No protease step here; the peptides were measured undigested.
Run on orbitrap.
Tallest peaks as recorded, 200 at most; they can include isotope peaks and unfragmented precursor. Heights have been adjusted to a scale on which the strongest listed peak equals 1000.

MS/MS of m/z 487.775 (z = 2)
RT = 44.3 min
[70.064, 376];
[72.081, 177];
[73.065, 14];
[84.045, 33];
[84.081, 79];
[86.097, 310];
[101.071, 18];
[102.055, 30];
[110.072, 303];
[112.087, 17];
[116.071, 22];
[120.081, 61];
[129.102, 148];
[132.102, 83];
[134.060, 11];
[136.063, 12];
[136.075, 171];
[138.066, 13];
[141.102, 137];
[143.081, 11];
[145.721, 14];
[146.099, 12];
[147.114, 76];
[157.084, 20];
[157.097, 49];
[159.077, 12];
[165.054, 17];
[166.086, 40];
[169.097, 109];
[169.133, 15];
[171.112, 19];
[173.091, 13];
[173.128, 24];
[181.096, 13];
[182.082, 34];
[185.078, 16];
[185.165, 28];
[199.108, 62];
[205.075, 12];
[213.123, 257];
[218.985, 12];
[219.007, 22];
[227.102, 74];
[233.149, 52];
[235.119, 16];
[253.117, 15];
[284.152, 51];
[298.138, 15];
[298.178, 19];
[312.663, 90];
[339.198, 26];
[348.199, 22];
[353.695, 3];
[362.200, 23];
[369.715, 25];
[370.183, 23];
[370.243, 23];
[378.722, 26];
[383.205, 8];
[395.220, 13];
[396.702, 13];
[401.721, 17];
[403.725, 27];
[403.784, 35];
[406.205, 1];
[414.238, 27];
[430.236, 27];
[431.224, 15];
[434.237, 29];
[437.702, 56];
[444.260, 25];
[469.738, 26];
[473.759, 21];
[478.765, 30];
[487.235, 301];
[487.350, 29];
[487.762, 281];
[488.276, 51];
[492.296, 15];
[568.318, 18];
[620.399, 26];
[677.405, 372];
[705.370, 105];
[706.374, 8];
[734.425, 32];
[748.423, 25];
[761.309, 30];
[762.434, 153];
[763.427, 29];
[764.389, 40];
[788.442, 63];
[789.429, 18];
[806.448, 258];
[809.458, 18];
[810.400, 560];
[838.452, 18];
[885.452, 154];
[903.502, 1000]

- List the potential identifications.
  1) APEGKRLGF, probability 99%

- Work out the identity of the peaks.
  imm P	70.064
imm E-18	84.045
imm K-17	84.081
imm L/I	86.097
imm E	102.055
imm R-17	112.087
imm F	120.081
a2	141.102
y1	166.086
b2	169.097
int. LG	171.112
int. PE-28	199.108
int. PE	227.102
b3	298.138
y7-17^2	395.220
y7^2	403.725
parent-18^2	478.765
y4	492.296
int. PEGKR	568.318
y6	677.405
b7-18	734.425
y7-18	788.442
y7-17	789.429
y7	806.448
b8	809.458
y8	903.502

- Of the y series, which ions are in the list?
  y1, y4, y6, y7 and y8.

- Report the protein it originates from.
  Formin-1 (FMN1, Q68DA7), residues 433 to 441.